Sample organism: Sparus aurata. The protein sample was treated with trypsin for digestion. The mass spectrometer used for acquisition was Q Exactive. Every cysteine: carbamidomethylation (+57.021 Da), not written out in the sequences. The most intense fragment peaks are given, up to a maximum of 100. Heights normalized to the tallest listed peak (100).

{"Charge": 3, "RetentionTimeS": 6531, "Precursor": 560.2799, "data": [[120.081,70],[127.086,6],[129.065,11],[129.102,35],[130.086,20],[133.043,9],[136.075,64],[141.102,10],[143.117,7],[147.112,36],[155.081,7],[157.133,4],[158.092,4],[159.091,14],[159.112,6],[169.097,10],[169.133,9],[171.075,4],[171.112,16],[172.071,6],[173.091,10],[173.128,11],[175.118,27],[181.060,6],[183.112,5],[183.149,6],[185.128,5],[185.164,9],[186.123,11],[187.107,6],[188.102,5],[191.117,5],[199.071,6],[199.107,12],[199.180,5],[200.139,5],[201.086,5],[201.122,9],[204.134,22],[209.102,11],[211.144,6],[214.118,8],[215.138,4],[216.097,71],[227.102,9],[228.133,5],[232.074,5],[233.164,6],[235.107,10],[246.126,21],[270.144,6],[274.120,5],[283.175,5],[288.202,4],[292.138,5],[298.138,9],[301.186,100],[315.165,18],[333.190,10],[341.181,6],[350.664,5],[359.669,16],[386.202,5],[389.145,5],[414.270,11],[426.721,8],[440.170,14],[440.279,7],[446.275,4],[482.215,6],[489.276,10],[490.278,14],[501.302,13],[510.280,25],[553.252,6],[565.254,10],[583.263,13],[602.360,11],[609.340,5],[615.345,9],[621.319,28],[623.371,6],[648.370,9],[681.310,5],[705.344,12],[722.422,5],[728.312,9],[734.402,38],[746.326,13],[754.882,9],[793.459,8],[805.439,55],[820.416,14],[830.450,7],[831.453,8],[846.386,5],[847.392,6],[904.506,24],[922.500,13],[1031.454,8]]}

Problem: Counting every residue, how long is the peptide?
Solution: Peptide length = 15 residues.

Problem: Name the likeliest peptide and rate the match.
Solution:
#1 CLAHTYLGDFSLPGK (0.99)

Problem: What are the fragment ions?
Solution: 301.186 (y3), 120.081 (Imm-F), 136.075 (Imm-Y), 147.112 (y1), 129.102 (y1-H2O), 204.134 (y2), 246.126 (a2), 130.086 (y1-NH3), 820.416 (y8), 501.302 (y5), 583.263 (b5), 746.326 (b6), 414.270 (y4), 186.123 (y2-H2O), 565.254 (b5-H2O), 728.312 (b6-H2O), 133.043 (a1), 648.370 (y6), 1031.454 (b9), 187.107 (y2-NH3), 482.215 (b4), 292.138 (b5++), 274.120 (b2), 283.175 (y3-H2O)

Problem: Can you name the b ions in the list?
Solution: b2, b4, b5, b6 and b9.

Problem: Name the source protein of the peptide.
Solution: deoxyhypusine synthase (DHPS, A0A671WRX9), residues 138 to 152.